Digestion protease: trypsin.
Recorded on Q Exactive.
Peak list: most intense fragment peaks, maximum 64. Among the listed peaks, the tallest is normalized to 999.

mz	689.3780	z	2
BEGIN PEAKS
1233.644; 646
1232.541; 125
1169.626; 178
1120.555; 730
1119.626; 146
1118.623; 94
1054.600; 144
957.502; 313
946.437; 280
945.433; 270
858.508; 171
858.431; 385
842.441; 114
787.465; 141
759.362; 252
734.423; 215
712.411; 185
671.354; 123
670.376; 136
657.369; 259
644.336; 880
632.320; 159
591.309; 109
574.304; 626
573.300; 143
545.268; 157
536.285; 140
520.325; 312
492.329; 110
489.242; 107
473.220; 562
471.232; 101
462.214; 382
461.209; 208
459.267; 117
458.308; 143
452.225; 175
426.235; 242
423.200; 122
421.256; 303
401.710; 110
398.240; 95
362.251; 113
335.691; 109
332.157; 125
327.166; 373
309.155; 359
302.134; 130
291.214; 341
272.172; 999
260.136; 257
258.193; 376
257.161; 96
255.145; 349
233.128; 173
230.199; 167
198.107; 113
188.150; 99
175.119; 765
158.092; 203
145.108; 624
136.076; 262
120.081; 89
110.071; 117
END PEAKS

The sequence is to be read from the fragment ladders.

The precursor ion (m/z 689.3780, charge 2+) has a neutral mass of 1376.741 Da.

y ions read from the C-terminal end; the starting point is water plus a proton (19.018):
y1 175.119: +156.101 = R
y2 272.172: +97.053 = P
y(n) 545.268: +273.096 = possibly C(+57.02) + L/I, or S + W
y(n) 644.336: +99.068 = V
y(n) 759.362: +115.026 = D
y(n) 858.431: +99.069 = V
y(n) 957.502: +99.071 = V
y(n) 1120.555: +163.053 = Y
Going from the last y ion to the whole peptide (MH+): 257.19 = L/I with the terminal +144.10

b ions: N-terminus first, starting mass one proton (1.007):
b1 258.193: +257.186 = L/I with the terminal +144.10
b2 421.256: +163.063 = Y
b3 520.325: +99.069 = V
b5 734.423: +214.098 = possibly D + V

These singly charged ions give only part of the sequence: (+144.10)-LYVVDV{273.096}PR. I and L are not distinguished.

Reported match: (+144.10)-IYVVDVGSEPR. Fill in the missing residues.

Gap 273.096 -> GSE (273.096)
Calculated mass 1376.742 Da; observed 1376.741 Da.

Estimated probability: 0.99
What each peak is:
mz,ion
136.08,immonium Y
145.11,tag ion
158.09,y1-NH3
175.12,y1
230.20,a1
255.15,y2-NH3
258.19,b1
272.17,y2
421.26,b2
492.33,a3
520.33,b3
545.27,y5
644.34,y6
734.42,b5
759.36,y7
858.43,y8
957.50,y9
1120.56,y10